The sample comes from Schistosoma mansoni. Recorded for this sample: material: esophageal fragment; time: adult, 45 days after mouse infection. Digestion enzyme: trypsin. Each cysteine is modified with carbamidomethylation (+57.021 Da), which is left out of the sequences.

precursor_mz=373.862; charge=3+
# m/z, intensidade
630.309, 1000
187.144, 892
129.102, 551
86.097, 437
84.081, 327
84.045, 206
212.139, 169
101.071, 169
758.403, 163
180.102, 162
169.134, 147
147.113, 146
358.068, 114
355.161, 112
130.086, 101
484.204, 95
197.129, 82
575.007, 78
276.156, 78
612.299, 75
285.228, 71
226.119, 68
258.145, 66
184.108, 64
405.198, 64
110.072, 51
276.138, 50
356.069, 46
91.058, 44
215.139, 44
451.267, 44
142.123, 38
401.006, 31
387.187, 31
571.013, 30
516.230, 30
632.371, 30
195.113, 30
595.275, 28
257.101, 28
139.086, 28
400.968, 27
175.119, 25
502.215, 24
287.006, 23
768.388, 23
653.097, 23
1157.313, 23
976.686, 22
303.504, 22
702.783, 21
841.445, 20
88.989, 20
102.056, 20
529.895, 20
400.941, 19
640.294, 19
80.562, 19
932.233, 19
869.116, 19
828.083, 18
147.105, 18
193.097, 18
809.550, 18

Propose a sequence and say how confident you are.
TLM(ox)KPQEEK [99%]

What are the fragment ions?
ion	m/z
imm E-H2O	84.05
imm K-NH3	84.08
imm L/I	86.10
imm Q	101.07
imm E	102.06
y_1-H2O	129.10
y_1-NH3	130.09
y_1	147.11
a_2	187.14
b_2-H2O	197.13
b_2	215.14
internal PQ	226.12
y_2-H2O	258.15
internal M(ox)K	276.14
y_2	276.16
internal PQE	355.16
y_3-H2O	387.19
y_3	405.20
internal PQEE	484.20
y_4-NH3	516.23
y_5-H2O	612.30
y_5	630.31
y_6	758.40
y_7-CH4SO	841.45

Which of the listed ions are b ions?
b2.